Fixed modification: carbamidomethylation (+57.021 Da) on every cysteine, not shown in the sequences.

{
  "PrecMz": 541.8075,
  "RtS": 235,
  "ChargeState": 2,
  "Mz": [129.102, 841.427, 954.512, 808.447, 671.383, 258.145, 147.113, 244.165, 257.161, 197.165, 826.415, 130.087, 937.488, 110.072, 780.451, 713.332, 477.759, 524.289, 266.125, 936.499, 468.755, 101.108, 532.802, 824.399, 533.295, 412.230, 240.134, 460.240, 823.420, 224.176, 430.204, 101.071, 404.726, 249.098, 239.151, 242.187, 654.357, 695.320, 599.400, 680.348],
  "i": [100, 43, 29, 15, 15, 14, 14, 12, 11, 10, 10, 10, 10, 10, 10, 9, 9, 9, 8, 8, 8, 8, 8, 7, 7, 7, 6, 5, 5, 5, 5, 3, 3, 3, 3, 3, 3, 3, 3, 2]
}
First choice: KLSARDHQK
Estimated confidence: confident, 99%
Other contenders: n/a
PTMs: none
Calculated mass: 1081.5992 Da
Precursor error: +1.1 ppm
Bond coverage: 5 of 8
Explained peaks: 101.071 = immonium Q, 101.108 = a1, 110.072 = immonium H, 129.102 = y1-H2O, 130.087 = y1-NH3, 147.113 = y1, 224.176 = b2-H2O, 242.187 = b2, 257.161 = y2-H2O, 258.145 = y2-NH3, 266.125 = internal HQ, 404.726 = b7(2+), 412.230 = y3, 430.204 = internal SARD, 460.240 = b8-NH3(2+), 468.755 = b8(2+), 477.759 = y8(2+), 532.802 = parent-H2O(2+), 533.295 = parent-NH3(2+), 654.357 = b6-NH3, 671.383 = b6, 780.451 = a7, 808.447 = b7, 823.420 = y7-H2O, 824.399 = y7-NH3, 841.427 = y7, 936.499 = b8, 937.488 = y8-NH3, 954.512 = y8

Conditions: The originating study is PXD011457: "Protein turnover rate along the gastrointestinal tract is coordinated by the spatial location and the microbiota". The sample was sourced from Mus musculus. Sample details: fraction: SAX fraction pH 11. Digestion enzyme: trypsin. Dissociation method: HCD.